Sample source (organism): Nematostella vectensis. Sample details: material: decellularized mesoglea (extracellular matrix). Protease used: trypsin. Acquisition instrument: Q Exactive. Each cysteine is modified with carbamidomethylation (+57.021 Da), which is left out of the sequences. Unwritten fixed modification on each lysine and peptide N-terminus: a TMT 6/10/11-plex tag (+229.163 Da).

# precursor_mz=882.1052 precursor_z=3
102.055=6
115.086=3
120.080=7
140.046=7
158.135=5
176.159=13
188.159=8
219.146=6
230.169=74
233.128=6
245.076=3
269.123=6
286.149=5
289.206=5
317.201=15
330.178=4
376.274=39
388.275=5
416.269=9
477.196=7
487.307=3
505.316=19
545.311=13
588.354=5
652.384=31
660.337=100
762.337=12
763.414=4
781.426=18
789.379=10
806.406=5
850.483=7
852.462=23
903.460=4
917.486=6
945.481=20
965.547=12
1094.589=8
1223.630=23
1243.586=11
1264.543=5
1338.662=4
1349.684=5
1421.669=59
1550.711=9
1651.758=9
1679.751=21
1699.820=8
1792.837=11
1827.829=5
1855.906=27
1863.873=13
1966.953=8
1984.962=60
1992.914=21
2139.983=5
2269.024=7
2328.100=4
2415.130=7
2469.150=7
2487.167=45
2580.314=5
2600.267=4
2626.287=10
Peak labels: b4 660.337; intact tag 230.169; y14 1984.962; b10 1421.669; y1 376.274; y3 652.384; y13 1855.906; y5 852.462; y8 1223.630; b12 1679.751; b15 1992.914; b6 945.481; y2 505.316; y4 781.426; b1 317.201; b14 1863.873; b3 545.311; y6 965.547; b13 1792.837; b5 789.379; b2 416.269; b11 1550.711; a12 1651.758; y14-H2O 1966.953; y12 1699.820; y7 1094.589; b17 2269.024; F immonium 120.080; internal PYTD 477.196; a6 917.486; E immonium 102.055; internal ER 286.149; a1 289.206; b16 2139.983; a2 388.275; y4-H2O 763.414; y17 2328.100; y9 1338.662; internal ED 245.076; y2-H2O 487.307
First choice: SVEDERPYTDEELAEFEK
Confidence in the match: confident
Modified residues: only the fixed ones; Elemental formula: C110[13C]8H180N24[15N]2O42; Calculated monoisotopic mass: 2643.2958 Da; Intensity explained: 79%; Bonds covered: 15 of 17; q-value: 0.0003; From protein: EF-hand domain-containing protein (NEMVEDRAFT_v1g98857, A7RZI2); Location: 322-339; Organism: Nematostella vectensis; Order not shown by the fragments: P7-T9